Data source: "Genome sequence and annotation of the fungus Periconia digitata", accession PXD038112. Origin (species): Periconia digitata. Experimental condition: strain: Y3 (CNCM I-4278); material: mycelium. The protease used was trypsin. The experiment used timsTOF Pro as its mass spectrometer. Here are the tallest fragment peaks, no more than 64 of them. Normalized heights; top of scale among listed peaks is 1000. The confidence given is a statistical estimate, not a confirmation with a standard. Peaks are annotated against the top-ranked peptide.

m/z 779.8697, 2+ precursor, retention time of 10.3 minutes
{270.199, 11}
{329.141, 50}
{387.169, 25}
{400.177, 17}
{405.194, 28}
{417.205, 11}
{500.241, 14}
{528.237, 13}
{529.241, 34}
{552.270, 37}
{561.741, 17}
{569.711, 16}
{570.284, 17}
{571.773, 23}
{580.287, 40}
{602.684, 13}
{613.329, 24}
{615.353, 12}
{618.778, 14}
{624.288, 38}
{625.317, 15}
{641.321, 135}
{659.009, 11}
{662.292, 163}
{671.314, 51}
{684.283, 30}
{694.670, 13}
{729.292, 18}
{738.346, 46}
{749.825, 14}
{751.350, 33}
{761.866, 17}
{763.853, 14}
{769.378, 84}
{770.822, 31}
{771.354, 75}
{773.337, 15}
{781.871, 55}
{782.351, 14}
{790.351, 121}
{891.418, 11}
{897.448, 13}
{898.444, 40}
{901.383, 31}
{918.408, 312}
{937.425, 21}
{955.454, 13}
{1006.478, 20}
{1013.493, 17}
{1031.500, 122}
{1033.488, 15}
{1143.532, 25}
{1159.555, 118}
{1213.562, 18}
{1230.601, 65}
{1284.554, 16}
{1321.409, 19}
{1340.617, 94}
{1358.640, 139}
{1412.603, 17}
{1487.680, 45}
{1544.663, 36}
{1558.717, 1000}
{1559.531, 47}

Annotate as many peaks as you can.
y3 +EEK	405.194
y6 +GAE	662.292
y7 +Q	790.351
y8 +Q	918.408
y9 +L	1031.500
y10 +Q	1159.555
y10²⁺	580.287
y11 +A	1230.601
y12 +Q	1358.640
y13 +E	1487.680
b3 +AEQ	329.141
b4 +A	400.177
b5 +Q	528.237
b6 +L	641.321
b7 +Q	769.378
b8 +Q	897.448
b13	1412.603
y7-NH3	773.337
y7-NH3²⁺	387.169
y8-NH3	901.383
y9-H2O	1013.493
y10-NH3²⁺	571.773
y11-NH3	1213.562
y12-H2O	1340.617
y12-NH3²⁺	671.314
b6-NH3	624.288
b9-NH3	937.425
a5	500.241
a6	613.329
precursor-NH3²⁺	771.354
precursor	1558.717

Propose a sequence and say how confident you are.
#1 AEQAQLQQGAEEEK 99%

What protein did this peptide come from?
Oxo-4-hydroxy-4-carboxy-5-ureidoimidazoline decarboxylase domain-containing protein (PDIGIT_LOCUS14164, A0A9W4UU27), residues 96 to 109.

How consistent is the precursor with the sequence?
m/z (calc) = 779.8708; error = -1.4 ppm.

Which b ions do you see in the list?
b3, b4, b5, b6, b7, b8 and b13.

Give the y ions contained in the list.
y3, y6, y7, y8, y9, y10, y11, y12 and y13.